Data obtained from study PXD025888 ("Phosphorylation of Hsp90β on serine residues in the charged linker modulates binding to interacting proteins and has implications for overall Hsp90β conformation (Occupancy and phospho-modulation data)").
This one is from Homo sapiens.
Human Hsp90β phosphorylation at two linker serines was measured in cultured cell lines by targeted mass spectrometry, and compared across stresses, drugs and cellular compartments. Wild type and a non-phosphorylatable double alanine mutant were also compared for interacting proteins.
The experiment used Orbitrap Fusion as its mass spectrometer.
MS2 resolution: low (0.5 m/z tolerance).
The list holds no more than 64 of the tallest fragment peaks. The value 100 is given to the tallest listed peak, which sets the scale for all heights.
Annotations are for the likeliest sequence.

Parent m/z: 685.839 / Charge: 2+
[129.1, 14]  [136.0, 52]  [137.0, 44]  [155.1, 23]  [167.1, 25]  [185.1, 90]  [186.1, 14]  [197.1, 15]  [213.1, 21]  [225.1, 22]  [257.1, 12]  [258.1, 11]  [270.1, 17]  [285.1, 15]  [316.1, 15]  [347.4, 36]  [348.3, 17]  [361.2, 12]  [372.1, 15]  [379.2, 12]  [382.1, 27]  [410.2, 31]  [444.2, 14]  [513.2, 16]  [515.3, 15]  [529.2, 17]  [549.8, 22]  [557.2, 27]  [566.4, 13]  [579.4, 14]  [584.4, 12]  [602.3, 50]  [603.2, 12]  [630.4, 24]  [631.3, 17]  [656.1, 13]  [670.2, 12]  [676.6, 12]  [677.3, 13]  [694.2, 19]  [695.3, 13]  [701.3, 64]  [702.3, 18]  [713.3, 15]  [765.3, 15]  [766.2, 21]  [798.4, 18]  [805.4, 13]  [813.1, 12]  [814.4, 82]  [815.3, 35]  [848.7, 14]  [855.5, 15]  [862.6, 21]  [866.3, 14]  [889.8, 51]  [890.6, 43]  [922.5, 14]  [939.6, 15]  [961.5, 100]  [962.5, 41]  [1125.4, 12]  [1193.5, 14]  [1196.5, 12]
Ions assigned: y1 = 185.1, y4 = 444.2, y5 = 515.3, y6 = 602.3, y7 = 701.3, y8 = 814.4, y9 = 961.5, y10(2+) = 549.8, b4 = 410.2, b5 = 557.2, b6 = 670.2, y1-18 = 167.1, a4 = 382.1, a5 = 529.2, y6 iso1 = 603.2, y7 iso1 = 702.3, y8 iso1 = 815.3, y9 iso1 = 962.5
Match: ANSHFLVSAGSDR[Label:13C(6)15N(4)] (confidence 99%)
Neutral mass: 1369.663 Da | Order not shown by the fragments: A1-S3, G10-D12